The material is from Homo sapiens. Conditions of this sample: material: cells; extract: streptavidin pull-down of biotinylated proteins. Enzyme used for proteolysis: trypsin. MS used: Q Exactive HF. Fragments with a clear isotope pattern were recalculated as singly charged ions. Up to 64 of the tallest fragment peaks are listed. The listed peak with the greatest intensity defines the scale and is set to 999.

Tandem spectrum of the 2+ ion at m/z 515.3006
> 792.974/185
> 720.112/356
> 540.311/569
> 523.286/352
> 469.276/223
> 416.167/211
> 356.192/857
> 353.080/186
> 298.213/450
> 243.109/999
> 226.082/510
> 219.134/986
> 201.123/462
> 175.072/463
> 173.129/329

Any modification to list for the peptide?
No, nothing to report.

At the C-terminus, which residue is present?
L/I = leucine or isoleucine.

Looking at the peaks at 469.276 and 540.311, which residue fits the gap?
The residue mass of alanine (A) is 71.037, which matches the gap of 71.035.

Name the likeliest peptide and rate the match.
NQLLAIASSL
Probability: 0.99

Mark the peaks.
b2 (243.109); y2 (219.134); b3 (356.192); b5 (540.311); b2-17 (226.082); int SS (175.072); y2-18 (201.123); int LLA (298.213); b5-17 (523.286); b4 (469.276)

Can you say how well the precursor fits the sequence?
The expected m/z is 515.3006, making the error 0.0 ppm.

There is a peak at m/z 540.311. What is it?
The peak at m/z 540.311 is the ion b5, which here means the first 5 residues (NQLLA), charge 1+.

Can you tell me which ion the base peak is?
The signal at m/z 243.109 corresponds to b2, namely the first 2 residues (NQ), charge 1+.

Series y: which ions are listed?
y2.